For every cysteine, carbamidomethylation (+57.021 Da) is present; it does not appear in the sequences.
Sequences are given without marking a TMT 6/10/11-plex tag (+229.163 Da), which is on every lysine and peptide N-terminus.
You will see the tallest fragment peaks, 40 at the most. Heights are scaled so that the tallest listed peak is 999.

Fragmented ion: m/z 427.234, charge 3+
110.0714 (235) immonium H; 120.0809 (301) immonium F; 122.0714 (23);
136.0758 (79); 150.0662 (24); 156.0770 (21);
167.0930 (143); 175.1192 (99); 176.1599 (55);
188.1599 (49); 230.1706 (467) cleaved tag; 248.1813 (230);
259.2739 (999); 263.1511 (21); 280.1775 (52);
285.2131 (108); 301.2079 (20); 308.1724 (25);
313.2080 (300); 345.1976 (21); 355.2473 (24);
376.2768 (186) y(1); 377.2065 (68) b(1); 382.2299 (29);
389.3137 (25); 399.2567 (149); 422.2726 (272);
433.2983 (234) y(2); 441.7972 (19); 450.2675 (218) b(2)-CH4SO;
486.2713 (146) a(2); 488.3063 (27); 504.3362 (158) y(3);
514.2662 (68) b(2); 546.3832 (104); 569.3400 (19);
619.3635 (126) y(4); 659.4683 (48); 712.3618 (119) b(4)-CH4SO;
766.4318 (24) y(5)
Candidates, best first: {"M(+15.99)HFDAGK": "99%"}
Formula: C51[13C]8H92N12[15N]2O15S
Calculated monoisotopic mass: 1278.6796 Da
Backbone bonds with an ion: 6 of 6
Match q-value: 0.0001
Protein: Putative oligopeptide transport ATP-binding protein YkfD (ykfD, C0SP98)
Residues: 14-20
Observed mass: 1278.680 Da

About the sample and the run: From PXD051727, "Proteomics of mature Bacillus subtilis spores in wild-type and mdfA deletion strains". This sample is of Bacillus subtilis PY79 origin. Spores lysed in 8 M urea, reduced with TCEP, alkylated with chloroacetamide, digested with LysC and trypsin, C18 desalted, TMT10plex labelled, high-pH reversed-phase fractionated into 8 fractions; nano-UPLC C18 with Orbitrap Fusion Lumos HCD data-dependent acquisition. Sample conditions: strain: PY79; material: mature spores; extract: high pH reversed-phase peptide fraction; fraction: 4. Proteins were cut into peptides with trypsin.